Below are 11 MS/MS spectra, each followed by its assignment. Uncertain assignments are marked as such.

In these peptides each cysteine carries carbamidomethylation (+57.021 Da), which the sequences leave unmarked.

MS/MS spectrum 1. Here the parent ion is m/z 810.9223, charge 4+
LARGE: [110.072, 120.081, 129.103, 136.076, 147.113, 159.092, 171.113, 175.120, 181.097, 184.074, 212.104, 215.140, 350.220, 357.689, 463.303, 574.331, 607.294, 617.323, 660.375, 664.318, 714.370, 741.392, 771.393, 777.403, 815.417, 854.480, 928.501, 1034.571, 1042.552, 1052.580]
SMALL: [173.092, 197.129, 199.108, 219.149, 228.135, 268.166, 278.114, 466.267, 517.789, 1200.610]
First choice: LVHIYDLPTLATALSSADSASANITPWQQR selected as M+1 (very likely)
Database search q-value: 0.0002
Ions assigned:
110.072,H immonium
136.076,Y immonium
159.092,W immonium
171.113,internal PT-CO
173.092,internal AT
175.120,y1
181.097,internal PT-H2O
197.129,internal TL-H2O
199.108,internal PT
215.140,internal TL
228.135,internal NI
350.220,b3
357.689,y5++
463.303,b4
517.789,b9-H2O++
574.331,b10-H2O++
617.323,y4
660.375,b12-H2O++
714.370,y5
741.392,b6
815.417,y6
854.480,b7
928.501,y7
1034.571,b9-H2O
1042.552,y8
1052.580,b9
1200.610,y10

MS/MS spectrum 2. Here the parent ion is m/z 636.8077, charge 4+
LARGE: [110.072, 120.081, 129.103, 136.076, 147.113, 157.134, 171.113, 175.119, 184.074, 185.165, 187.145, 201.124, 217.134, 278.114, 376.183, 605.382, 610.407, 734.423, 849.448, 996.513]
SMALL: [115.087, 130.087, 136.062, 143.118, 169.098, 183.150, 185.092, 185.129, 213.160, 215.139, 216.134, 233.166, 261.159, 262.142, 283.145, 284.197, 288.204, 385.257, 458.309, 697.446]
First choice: unknown

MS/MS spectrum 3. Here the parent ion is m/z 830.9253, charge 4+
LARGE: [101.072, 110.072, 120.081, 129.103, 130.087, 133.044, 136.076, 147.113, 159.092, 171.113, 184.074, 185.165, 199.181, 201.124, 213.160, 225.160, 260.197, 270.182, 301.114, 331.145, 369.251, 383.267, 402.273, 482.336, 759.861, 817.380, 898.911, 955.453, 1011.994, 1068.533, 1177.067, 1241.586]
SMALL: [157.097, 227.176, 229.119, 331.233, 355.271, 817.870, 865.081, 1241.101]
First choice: VIIGVLDQGAGCLIIYDETHRDEAYDAALK selected as M+2 (very likely)
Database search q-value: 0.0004
Ions assigned:
101.072,Q immonium
110.072,H immonium
129.103,y1-H2O
130.087,y1-NH3
133.044,C(cam) immonium
136.076,Y immonium
147.113,y1
157.097,internal GV
171.113,internal IG
185.165,a2
199.181,internal II-CO
201.124,internal LD-CO
213.160,b2
227.176,internal II
229.119,internal LD
260.197,y2
270.182,internal IGV
301.114,internal DQG
331.145,internal GCL
331.233,y3
355.271,a4
383.267,b4
402.273,y4
482.336,b5
759.861,y13++
817.380,y14++
898.911,y15++
955.453,y16++
1011.994,y17++
1068.533,y18++
1177.067,y20++
1241.101,y22++

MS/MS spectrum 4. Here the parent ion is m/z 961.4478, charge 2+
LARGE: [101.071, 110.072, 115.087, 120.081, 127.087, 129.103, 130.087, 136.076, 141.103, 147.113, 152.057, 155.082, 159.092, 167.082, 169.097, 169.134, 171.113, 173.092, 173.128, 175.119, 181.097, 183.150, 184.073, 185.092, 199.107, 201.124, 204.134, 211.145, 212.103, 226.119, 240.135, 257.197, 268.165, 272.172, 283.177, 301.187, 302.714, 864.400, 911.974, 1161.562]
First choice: KKSS(ph)PMM(ox)PTFMVSAPGK selected as M+2 (long shot); else KKS(ph)SPMM(ox)PTFMVSAPGK selected as M+2 (long shot); else KKSSPMM(ox)PT(ph)FMVSAPGK selected as M+2 (long shot); else KKSSPMM(ox)PTFMVS(ph)APGK selected as M+2 (long shot)
Ions assigned (top candidate):
120.081,F immonium
129.103,y1-H2O
130.087,y1-NH3
147.113,y1
204.134,y2
226.119,internal APG
257.197,b2
283.177,y3-H2O
301.187,y3

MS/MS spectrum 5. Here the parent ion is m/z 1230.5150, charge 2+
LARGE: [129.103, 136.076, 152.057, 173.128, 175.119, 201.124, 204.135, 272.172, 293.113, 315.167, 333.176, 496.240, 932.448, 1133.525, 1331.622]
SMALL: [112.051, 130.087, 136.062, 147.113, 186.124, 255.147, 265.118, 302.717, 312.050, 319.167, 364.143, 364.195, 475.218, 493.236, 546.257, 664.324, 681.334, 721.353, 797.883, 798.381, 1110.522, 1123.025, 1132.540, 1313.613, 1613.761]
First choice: SLYEASPGGERTT(ph)PNGS(ph)VYEGK selected as M+1 (toss-up); else SLYEAS(ph)PGGERTTPNGS(ph)VYEGK selected as M+1 (long shot); else SLYEASPGGERT(ph)TPNGS(ph)VYEGK selected as M+1 (long shot)
Ions assigned (top candidate):
129.103,y1-H2O
130.087,y1-NH3
136.076,Y immonium
147.113,y1
173.128,a2
186.124,y2-H2O
201.124,b2
204.135,y2
265.118,internal YE-CO
293.113,internal YE
315.167,y3-H2O
333.176,y3
475.218,b4-H2O
493.236,b4
496.240,y4
546.257,b5-H2O
664.324,y6-H3PO4
721.353,y7-H3PO4
932.448,y9-H3PO4
1331.622,b13-H3PO4

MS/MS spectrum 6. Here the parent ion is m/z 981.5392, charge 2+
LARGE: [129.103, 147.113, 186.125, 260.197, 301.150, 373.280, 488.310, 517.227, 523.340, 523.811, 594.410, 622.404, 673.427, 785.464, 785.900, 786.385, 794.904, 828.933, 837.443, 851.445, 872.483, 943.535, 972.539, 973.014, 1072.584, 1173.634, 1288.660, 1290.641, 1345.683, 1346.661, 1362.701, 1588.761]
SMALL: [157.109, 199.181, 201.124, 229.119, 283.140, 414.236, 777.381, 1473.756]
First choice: RGPLVVYSAETDGKDLIK selected as M+1 (near certain)
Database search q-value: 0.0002
Ions assigned:
129.103,y1-H2O
147.113,y1
186.125,internal GK
201.124,internal DL-CO
229.119,internal DL
260.197,y2
301.150,internal DGK
373.280,y3
414.236,internal GKDL
488.310,y4
523.340,b5
594.410,a6
622.404,b6
673.427,y6
785.464,b7
785.900,b15-H2O++
786.385,b15-NH3++
794.904,b15++
851.445,b16++
872.483,b8
943.535,b9
972.539,precursor-NH3++
1072.584,b10
1173.634,b11
1288.660,b12
1345.683,b13
1473.756,b14

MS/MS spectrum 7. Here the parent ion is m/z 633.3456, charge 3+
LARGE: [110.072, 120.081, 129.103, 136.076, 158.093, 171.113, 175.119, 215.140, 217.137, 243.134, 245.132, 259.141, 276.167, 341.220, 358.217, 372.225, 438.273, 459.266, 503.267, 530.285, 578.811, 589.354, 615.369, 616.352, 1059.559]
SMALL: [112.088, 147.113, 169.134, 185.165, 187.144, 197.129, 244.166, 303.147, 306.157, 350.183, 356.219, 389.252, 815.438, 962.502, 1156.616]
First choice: ELLVSPTPPFSTHTTLR selected as M+2 (near certain)
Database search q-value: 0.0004
Ions assigned:
110.072,H immonium
112.088,R-NH3 immonium
120.081,F immonium
158.093,y1-NH3
175.119,y1
215.140,a2
243.134,b2
356.219,b3
372.225,y3-NH3
389.252,y3
530.285,y9++
578.811,y10++
815.438,y7
962.502,y8
1059.559,y9
1156.616,y10

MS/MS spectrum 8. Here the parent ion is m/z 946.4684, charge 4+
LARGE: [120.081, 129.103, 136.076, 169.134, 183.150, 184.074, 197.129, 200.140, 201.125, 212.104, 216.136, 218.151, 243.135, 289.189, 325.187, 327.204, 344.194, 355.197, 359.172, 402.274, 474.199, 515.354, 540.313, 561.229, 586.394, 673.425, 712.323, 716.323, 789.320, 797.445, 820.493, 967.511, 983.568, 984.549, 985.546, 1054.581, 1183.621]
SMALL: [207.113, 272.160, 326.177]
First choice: QPVSAVSTPSGQTVNQDPMSPNFDIEAYFSALLAKA selected as M+2 (likely); else QPVSAVSTPSGQTVN(deam)QDPMSPNFDIEAYFSALLAKA selected as M+1 (long shot); else QPVSAVSTPSGQTVNQDPMSPN(deam)FDIEAYFSALLAKA selected as M+1 (long shot)
Ions assigned (top candidate):
120.081,F immonium
136.076,Y immonium
169.134,internal PV-CO
197.129,internal PV
200.140,y2-H2O
201.125,y2-NH3
212.104,internal PN
218.151,y2
243.135,internal IE
272.160,y3-NH3
289.189,y3
325.187,b3
355.197,internal PVSA
359.172,internal PNF
402.274,y4
474.199,internal PNFD
515.354,y5
586.394,y6
673.425,y7
716.323,internal PNFDIE
820.493,y8
983.568,y9
1054.581,y10
1183.621,y11

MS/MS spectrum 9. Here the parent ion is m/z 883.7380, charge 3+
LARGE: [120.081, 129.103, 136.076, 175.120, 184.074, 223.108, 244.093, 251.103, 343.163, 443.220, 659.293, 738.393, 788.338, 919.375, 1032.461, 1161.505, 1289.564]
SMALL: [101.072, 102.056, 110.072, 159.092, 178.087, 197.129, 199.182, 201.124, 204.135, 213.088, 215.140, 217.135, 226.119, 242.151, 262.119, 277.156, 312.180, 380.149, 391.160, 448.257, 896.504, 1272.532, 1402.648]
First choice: SYETFNEVYLIQELMETDMHR selected as M+1 (very likely); else SYETFN(deam)EVYLIQELMETDMHR (long shot)
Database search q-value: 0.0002
Ions assigned (top candidate):
101.072,Q immonium
102.056,E immonium
110.072,H immonium
120.081,F immonium
136.076,Y immonium
175.120,y1
223.108,a2
242.151,internal IQ
244.093,internal NE
251.103,b2
262.119,internal FN
277.156,internal YL
312.180,y2
343.163,internal NEV
380.149,b3
391.160,internal FNE
443.220,y3
659.293,y5
788.338,y6
919.375,y7
1032.461,y8
1161.505,y9
1272.532,y10-NH3
1289.564,y10
1402.648,y11

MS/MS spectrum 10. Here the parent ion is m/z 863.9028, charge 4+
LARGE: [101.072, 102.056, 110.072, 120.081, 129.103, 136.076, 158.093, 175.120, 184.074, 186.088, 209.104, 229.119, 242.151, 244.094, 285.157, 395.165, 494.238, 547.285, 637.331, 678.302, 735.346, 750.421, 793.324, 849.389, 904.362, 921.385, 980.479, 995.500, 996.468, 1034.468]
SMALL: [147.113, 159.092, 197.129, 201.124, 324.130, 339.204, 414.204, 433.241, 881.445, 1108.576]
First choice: AHDAVKPVADSFAHTTLESFEEAFNGMNSQAK selected as M+3 (likely); else AHDAVKPVADSFAHTTLESFEEAFN(deam)GMNSQAK selected as M+2 (long shot)
Ions assigned (top candidate):
101.072,Q immonium
102.056,E immonium
110.072,H immonium
120.081,F immonium
129.103,y1-H2O
147.113,y1
201.124,y2-NH3
209.104,b2
324.130,b3
395.165,b4
433.241,y4
494.238,b5
547.285,y5
735.346,y7
849.389,y8
881.445,b17++
980.479,b19-H2O++
996.468,y9

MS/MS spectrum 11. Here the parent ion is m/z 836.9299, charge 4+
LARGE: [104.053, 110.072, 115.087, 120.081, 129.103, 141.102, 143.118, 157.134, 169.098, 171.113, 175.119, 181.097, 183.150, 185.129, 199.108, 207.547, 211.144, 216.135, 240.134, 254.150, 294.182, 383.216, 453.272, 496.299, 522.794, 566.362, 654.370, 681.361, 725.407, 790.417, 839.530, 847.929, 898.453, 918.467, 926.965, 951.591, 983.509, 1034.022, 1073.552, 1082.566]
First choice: GLSKPLLELMPTLGTDAFTFS(ph)PIRESTVSR selected as M+1 (likely); else GLSKPLLELMPTLGTDAFT(ph)FSPIRESTVSR selected as M+1 (long shot)
Ions assigned (top candidate):
104.053,M immonium
120.081,F immonium
143.118,a2
171.113,b2
175.119,y1
181.097,internal PT-H2O
183.150,internal PL-CO
199.108,internal PT
211.144,internal PL
216.135,internal SK
240.134,b3-H2O
453.272,internal PLLE
522.794,y9++
681.361,y12-H3PO4++
790.417,y14-H3PO4++
847.929,y15-H3PO4++
898.453,y16-H3PO4++
926.965,y17-H3PO4++
951.591,b9
983.509,y18-H3PO4++
1034.022,y19-H3PO4++
1082.566,y20-H3PO4++

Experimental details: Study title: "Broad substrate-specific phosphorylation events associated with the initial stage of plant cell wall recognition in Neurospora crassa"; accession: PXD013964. Organism of origin: Neurospora crassa. Digestion: trypsin. The mass spectrometer used for acquisition was Q Exactive.